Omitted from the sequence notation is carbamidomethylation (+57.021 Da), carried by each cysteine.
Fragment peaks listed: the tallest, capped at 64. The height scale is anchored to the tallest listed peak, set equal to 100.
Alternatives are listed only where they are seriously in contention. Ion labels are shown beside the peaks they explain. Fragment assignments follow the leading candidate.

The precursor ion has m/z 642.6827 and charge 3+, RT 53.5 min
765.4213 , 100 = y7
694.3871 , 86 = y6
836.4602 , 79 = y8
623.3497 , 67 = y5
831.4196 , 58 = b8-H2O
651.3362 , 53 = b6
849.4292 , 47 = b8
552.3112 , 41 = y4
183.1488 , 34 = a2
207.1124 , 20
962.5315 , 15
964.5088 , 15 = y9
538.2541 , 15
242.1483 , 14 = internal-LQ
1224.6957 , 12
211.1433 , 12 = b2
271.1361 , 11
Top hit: LPPVDEPTLQAAAAYLTR [0.98]
Modifications: none
Elemental formula: C87H140N22O27
Theoretical neutral mass: 1925.0258 Da
Source protein: TNT domain-containing protein (RAM_04180, A0A9R0U693)
Protein positions: 257-274
Measured neutral mass: 1925.026 Da
Residues whose order the peaks leave open: L1-P2, P3-E6, P7-T8, Y15-R18

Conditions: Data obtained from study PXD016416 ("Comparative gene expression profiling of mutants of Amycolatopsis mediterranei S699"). The sample comes from Amycolatopsis mediterranei S699. Peptides were produced with trypsin as the protease. Data were collected on Q Exactive.